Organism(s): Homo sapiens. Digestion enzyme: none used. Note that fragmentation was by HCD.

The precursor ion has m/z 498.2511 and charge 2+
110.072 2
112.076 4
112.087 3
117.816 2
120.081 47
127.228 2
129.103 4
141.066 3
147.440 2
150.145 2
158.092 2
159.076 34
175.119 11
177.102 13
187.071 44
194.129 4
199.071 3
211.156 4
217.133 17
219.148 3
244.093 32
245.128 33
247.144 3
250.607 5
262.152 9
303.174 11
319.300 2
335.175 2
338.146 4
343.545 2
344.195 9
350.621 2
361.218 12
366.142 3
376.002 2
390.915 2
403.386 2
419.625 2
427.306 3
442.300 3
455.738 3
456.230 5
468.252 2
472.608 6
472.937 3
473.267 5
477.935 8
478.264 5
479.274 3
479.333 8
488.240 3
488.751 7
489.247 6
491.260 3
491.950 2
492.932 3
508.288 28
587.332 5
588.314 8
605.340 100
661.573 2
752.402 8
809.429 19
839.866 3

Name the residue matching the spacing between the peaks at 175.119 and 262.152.
The spacing comes out at 87.033. That corresponds to serine (S), residue mass 87.032.

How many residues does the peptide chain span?
The peptide is 9 residues long.

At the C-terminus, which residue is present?
R = arginine.

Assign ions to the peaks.
112.087 [R-NH3 immonium]; 120.081 [F immonium]; 158.092 [y1-NH3+]; 159.076 [a2+]; 175.119 [y1+]; 187.071 [b2+]; 219.148 [internal-FV-CO]; 244.093 [b3+]; 245.128 [y2-NH3+]; 247.144 [internal-FV]; 262.152 [y2+]; 303.174 [y5++]; 344.195 [y3-NH3+]; 361.218 [y3+]; 489.247 [p-H2O++]; 491.260 [y4-NH3+]; 508.288 [y4+]; 587.332 [y5-H2O+]; 588.314 [y5-NH3+]; 605.340 [y5+]; 752.402 [y6+]; 809.429 [y7+]

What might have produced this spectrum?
{"DAGFPFVSR": 0.99}

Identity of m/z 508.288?
For m/z 508.288, the assignment is y4+: the last 4 residues (FVSR), charge 1+.